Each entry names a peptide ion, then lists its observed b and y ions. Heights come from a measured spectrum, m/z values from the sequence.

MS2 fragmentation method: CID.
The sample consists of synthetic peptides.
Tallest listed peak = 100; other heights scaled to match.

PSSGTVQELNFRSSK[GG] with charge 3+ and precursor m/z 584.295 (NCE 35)
peak 185.092 6 (b2)
peak 261.156 27 (y1)
peak 272.124 2 (b3)
peak 296.164 1 (y4^2)
peak 329.146 12 (b4)
peak 348.188 9 (y2)
peak 369.698 7 (y5^2)
peak 426.720 16 (y6^2)
peak 430.193 12 (b5)
peak 435.220 23 (y3)
peak 483.262 27 (y7^2)
peak 529.262 27 (b6)
peak 547.783 21 (y8^2)
peak 591.321 25 (y4)
peak 611.812 12 (y9^2)
peak 657.320 20 (b7)
peak 658.833 36 (b12^2)
peak 661.347 10 (y10^2)
peak 702.349 13 (b13^2)
peak 711.870 7 (y11^2)
peak 738.389 56 (y5)
peak 740.381 12 (y12^2)
peak 745.865 32 (b14^2)
peak 783.897 42 (y13^2)
peak 786.363 73 (b8)
peak 827.413 42 (y14^2)
peak 852.432 100 (y6)
peak 899.447 12 (b9)
peak 965.516 16 (y7)
peak 1013.490 8 (b10)
peak 1094.559 10 (y8)
peak 1222.617 1 (y9)

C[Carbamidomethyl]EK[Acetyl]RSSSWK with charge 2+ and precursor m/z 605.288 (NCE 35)
peak 290.081 7 (b2)
peak 297.648 6 (y5^2)
peak 333.192 24 (y2)
peak 352.163 2 (b5^2)
peak 375.698 2 (y6^2)
peak 395.679 2 (b6^2)
peak 420.224 12 (y3)
peak 439.195 3 (b7^2)
peak 460.186 10 (b3)
peak 460.751 98 (y7^2)
peak 507.256 10 (y4)
peak 525.272 12 (y8^2)
peak 532.235 14 (b8^2)
peak 594.288 14 (y5)
peak 616.287 12 (b4)
peak 703.319 8 (b5)
peak 750.389 14 (y6)
peak 790.351 18 (b6)
peak 877.383 63 (b7)
peak 920.495 24 (y7)
peak 1063.463 100 (b8)

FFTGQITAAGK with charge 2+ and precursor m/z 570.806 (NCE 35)
peak 204.134 5 (y2)
peak 275.171 3 (y3)
peak 295.144 25 (b2)
peak 346.208 6 (y4)
peak 396.192 12 (b3)
peak 423.738 6 (y9^2)
peak 447.256 12 (y5)
peak 453.213 1 (b4)
peak 560.340 10 (y6)
peak 581.272 2 (b5)
peak 688.399 5 (y7)
peak 694.356 6 (b6)
peak 745.420 24 (y8)
peak 795.404 3 (b7)
peak 846.468 100 (y9)
peak 866.441 2 (b8)
peak 937.478 6 (b9)
peak 993.536 2 (y10)
peak 994.499 2 (b10)

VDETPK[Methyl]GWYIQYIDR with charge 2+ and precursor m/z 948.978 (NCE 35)
peak 371.193 2 (b7^2)
peak 403.230 1 (y3)
peak 485.753 1 (y7^2)
peak 542.246 5 (b5)
peak 566.293 4 (y4)
peak 666.335 2 (b11^2)
peak 678.359 5 (y10^2)
peak 684.356 1 (b6)
peak 694.352 5 (y5)
peak 726.885 52 (y11^2)
peak 741.378 2 (b7)
peak 777.409 29 (y12^2)
peak 807.436 6 (y6)
peak 841.930 100 (y13^2)
peak 899.444 9 (y14^2)
peak 927.457 31 (b8)
peak 970.499 15 (y7)
peak 1090.520 3 (b9)
peak 1156.579 10 (y8)
peak 1203.604 6 (b10)
peak 1213.600 38 (y9)
peak 1331.663 4 (b11)
peak 1355.711 4 (y10)
peak 1452.763 18 (y11)
peak 1494.726 2 (b12)
peak 1607.810 1 (b13)
peak 1722.837 14 (b14)